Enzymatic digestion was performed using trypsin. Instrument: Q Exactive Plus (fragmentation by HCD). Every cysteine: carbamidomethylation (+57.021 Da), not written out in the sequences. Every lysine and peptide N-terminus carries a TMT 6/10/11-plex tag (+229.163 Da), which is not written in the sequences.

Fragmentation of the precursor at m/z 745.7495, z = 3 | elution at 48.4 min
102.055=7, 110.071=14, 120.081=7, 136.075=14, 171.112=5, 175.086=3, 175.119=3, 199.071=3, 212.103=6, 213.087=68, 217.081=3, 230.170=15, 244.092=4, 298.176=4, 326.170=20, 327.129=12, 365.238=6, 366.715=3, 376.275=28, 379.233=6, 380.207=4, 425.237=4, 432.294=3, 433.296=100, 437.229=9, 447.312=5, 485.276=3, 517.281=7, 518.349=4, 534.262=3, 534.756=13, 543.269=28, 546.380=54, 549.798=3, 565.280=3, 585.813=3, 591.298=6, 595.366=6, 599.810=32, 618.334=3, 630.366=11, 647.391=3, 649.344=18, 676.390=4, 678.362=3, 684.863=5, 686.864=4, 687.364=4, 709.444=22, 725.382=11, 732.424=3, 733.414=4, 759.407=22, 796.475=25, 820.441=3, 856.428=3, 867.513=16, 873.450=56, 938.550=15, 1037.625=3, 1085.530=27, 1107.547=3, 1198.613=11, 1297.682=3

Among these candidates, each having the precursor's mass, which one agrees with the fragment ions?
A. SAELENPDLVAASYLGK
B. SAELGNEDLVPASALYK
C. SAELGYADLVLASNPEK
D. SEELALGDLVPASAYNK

Option A, SAELENPDLVAASYLGK. For the b and y ions, the match counts are 15 for A, 3 for B, 3 for C and 2 for D.

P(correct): 99%
Fragment matches: imm. E = 102.055, imm. Y = 136.075, int(VA) = 171.112, int(NP) = 212.103, int(PD) = 213.087, intact tag = 230.170, int(EN) = 244.092, int(PDL) = 326.170, int(NPD) = 327.129, y1 = 376.275, int(PDLV) = 425.237, y2 = 433.296, b3 = 517.281, y3 = 546.380, b4 = 630.366, y4 = 709.444, b5 = 759.407, y5 = 796.475, b6-NH3 = 856.428, y6 = 867.513, b6 = 873.450, y7 = 938.550, y8 = 1037.625, b8 = 1085.530, b9 = 1198.613, b10 = 1297.682